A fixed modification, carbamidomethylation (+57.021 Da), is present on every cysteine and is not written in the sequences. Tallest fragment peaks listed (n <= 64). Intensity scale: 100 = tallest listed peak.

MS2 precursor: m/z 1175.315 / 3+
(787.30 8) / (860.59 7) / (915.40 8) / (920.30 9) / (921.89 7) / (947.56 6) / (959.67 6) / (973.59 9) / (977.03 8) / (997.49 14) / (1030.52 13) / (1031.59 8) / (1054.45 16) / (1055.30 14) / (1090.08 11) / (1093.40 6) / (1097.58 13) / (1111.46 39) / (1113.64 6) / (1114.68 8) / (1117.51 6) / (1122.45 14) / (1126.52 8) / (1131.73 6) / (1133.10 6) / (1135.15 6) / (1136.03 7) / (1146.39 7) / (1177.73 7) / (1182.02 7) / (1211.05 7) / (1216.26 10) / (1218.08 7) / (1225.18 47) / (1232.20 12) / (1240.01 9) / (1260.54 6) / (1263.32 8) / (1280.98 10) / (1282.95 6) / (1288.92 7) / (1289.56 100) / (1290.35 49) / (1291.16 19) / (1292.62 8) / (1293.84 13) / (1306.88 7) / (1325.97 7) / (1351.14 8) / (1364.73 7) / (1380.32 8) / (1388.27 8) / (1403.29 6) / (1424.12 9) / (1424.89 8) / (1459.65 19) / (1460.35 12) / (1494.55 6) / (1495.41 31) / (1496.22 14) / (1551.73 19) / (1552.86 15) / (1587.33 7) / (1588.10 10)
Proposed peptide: DSQRQATKDAGLIAGLNVLRIINEPTAAAIAYGL
Confidence: fairly high
Molecular formula: C154H259N45O49
Calculated monoisotopic mass: 3522.9158 Da
Matched intensity: 39%
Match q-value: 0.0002
Observed mass: 3522.923 Da
Peak labels:
(787.30 8) = b7 / (860.59 7) = unknown / (915.40 8) = b8 / (920.30 9) = b18(2+) / (921.89 7) = unknown / (947.56 6) = y10 / (959.67 6) = unknown / (973.59 9) = b28(3+) / (977.03 8) = unknown / (997.49 14) = unknown / (1030.52 13) = b9 / (1031.59 8) = b9 iso1 / (1054.45 16) = b20(2+) / (1055.30 14) = unknown / (1090.08 11) = unknown / (1093.40 6) = unknown / (1097.58 13) = unknown / (1111.46 39) = b21(2+) / (1113.64 6) = unknown / (1114.68 8) = unknown / (1117.51 6) = unknown / (1122.45 14) = unknown / (1126.52 8) = unknown / (1131.73 6) = unknown / (1133.10 6) = unknown / (1135.15 6) = unknown / (1136.03 7) = unknown / (1146.39 7) = unknown / (1177.73 7) = unknown / (1182.02 7) = unknown / (1211.05 7) = unknown / (1216.26 10) = unknown / (1218.08 7) = unknown / (1225.18 47) = b23(2+) / (1232.20 12) = unknown / (1240.01 9) = unknown / (1260.54 6) = unknown / (1263.32 8) = unknown / (1280.98 10) = unknown / (1282.95 6) = unknown / (1288.92 7) = unknown / (1289.56 100) = b24(2+) / (1290.35 49) = unknown / (1291.16 19) = unknown / (1292.62 8) = unknown / (1293.84 13) = unknown / (1306.88 7) = unknown / (1325.97 7) = unknown / (1351.14 8) = unknown / (1364.73 7) = unknown / (1380.32 8) = unknown / (1388.27 8) = b26(2+) / (1403.29 6) = unknown / (1424.12 9) = b27(2+) / (1424.89 8) = unknown / (1459.65 19) = b28(2+) / (1460.35 12) = unknown / (1494.55 6) = unknown / (1495.41 31) = unknown / (1496.22 14) = unknown / (1551.73 19) = b30(2+) / (1552.86 15) = unknown / (1587.33 7) = unknown / (1588.10 10) = unknown

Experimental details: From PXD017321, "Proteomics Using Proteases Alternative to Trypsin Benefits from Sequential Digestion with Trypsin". The sample was prepared from Schizosaccharomyces pombe OY26. Recorded for this sample: strain: oy26; material: whole cell lysate; extract: in-gel digest with AspN. Digestion: Asp-N. Mass spectrometer LTQ Orbitrap Elite, fragmentation CID. Fragment masses are of low resolution, good to about 0.5 m/z.